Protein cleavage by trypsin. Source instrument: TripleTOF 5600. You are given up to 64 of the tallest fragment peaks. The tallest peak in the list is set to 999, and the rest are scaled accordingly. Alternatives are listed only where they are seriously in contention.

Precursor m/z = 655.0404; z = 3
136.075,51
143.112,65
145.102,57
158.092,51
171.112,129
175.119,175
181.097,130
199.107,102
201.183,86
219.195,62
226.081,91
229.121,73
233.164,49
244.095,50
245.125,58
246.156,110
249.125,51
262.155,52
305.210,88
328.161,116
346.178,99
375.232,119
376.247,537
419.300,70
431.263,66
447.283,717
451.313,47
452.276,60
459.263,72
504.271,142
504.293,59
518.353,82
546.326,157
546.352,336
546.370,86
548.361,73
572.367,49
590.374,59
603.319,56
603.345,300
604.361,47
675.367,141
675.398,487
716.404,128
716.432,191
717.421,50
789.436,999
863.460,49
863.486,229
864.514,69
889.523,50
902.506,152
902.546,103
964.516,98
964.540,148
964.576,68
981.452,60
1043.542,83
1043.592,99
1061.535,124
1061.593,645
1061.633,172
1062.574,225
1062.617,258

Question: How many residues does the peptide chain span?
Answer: Peptide length = 15 residues.

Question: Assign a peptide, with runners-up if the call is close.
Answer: (itraq8)-AAVENLPTFLVELSR (prob. 0.99)

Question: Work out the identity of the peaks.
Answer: 175.12 = y1, 262.16 = y2, 375.23 = y3, 504.27 = y4, 603.35 = y5, 716.43 = y6, 863.49 = y7, 964.54 = y8, 1061.59 = y9, 376.25 = b1, 447.28 = b2, 546.35 = b3, 675.40 = b4, 789.44 = b5, 902.51 = b6, 158.09 = y1-17, 245.13 = y2-17, 1043.59 = y9-18, 419.30 = a2, 518.35 = a3, 171.11 = AV internal, 181.10 = PT-18 internal, 199.11 = PT internal, 305.21 = whole tag

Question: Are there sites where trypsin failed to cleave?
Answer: Zero.